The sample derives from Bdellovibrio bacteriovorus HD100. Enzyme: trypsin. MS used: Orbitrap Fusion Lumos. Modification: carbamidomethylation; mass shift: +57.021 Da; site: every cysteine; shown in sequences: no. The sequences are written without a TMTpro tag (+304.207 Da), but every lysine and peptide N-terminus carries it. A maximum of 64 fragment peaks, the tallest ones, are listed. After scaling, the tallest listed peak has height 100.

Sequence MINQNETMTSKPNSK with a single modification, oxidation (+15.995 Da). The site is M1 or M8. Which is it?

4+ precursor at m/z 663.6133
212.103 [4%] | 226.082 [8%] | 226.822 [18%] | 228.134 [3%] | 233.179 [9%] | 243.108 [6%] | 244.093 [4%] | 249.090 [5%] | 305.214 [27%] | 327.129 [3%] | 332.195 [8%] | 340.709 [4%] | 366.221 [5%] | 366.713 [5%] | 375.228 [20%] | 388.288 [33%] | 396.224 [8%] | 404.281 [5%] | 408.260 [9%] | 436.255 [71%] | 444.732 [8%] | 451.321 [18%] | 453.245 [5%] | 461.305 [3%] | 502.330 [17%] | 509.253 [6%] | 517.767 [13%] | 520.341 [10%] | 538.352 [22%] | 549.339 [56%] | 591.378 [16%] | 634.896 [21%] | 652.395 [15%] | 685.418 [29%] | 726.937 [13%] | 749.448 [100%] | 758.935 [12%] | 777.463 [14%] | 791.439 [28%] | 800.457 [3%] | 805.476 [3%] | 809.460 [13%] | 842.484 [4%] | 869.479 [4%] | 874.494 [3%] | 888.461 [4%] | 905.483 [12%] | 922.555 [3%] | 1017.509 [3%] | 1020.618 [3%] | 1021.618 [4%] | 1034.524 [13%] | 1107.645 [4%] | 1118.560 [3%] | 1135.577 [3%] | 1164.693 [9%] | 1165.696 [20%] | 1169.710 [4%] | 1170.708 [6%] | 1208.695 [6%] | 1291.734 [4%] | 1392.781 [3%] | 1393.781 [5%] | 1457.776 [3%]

So it is M8: MINQNETM[Oxidation]TSKPNSK. The ions b1 at 436.255, b2 at 549.339 and b4 at 791.439 fit M8 and not M1.

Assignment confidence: very strong, 99%
Assigned peaks: 451.32: y1; 538.35: y2; 652.40: y3; 749.45: y4; 375.23: y4^2+; 591.38: y5^2+; 634.90: y6^2+; 685.42: y7^2+; 758.94: y8^2+; 809.46: y9^2+; 436.26: b1; 549.34: b2; 791.44: b4; 905.48: b5; 1034.52: b6; 1135.58: b7; 520.34: y2-H2O; 366.22: y4-H2O^2+; 366.71: y4-NH3^2+; 726.94: y8-CH4SO^2+; 777.46: y9-CH4SO^2+; 800.46: y9-H2O^2+; 888.46: b5-NH3; 408.26: a1; 212.10: int. PN; 226.08: int. NE-H2O; 228.13: int. IN; 243.11: int. NQ; 244.09: int. NE; 249.09: int. TM[Oxidation]; 305.21: tag ion